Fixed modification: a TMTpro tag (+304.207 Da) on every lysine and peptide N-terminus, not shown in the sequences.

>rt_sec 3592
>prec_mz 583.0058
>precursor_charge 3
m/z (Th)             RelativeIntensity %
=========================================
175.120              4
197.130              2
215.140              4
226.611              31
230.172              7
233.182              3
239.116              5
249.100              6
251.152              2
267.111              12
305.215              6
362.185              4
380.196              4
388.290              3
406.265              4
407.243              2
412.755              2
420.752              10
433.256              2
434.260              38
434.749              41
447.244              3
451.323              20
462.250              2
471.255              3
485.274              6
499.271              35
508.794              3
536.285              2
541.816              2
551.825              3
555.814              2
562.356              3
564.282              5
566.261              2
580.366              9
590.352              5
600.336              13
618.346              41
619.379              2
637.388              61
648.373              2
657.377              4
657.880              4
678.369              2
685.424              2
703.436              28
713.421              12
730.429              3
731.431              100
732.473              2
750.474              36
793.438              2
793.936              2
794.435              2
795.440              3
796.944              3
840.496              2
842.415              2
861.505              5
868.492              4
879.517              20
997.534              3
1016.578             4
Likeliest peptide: EPSLHEIGEK (99%)
Error: +8.4 ppm | Share of listed intensity explained: 82% | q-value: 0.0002 | Source protein: Fibroblast growth factor 12 (Fgf12, P61329) | Residues: 210-219 | Protein's organism: Mus musculus | Stretches of unproven order: P2-S3
Peak annotations: y1 = 451.323 | y2 = 580.366 | y3 = 637.388 | y4 = 750.474 | y5 = 879.517 | y6 = 1016.578 | y6²⁺ = 508.794 | y9²⁺ = 657.377 | b1 = 434.260 | b3 = 618.346 | b4 = 731.431 | b5 = 868.492 | b5²⁺ = 434.749 | b6 = 997.534 | b6²⁺ = 499.271 | b7²⁺ = 555.814 | y2-H2O = 562.356 | y3-H2O = 619.379 | y5-H2O = 861.505 | y9-H2O²⁺ = 648.373 | b3-H2O = 600.336 | b4-H2O = 713.421 | a1 = 406.265 | a3 = 590.352 | a4 = 703.436 | a5 = 840.496 | int. HE-CO = 239.116 | int. HE-H2O = 249.100 | int. LH = 251.152 | int. HE = 267.111 | int. LHE-H2O = 362.185 | int. LHE = 380.196 | int. PSLHE = 564.282 | intact tag = 305.215 | y9²⁺+i = 657.880

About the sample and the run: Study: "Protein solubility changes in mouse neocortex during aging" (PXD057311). Material from Mus musculus was analysed. Experimental condition: run type: fraction series; material: neocortex; fraction: basic pH fraction 54. Proteolysis was carried out with trypsin. The instrument was Orbitrap Exploris 480, and the fragmentation method was HCD.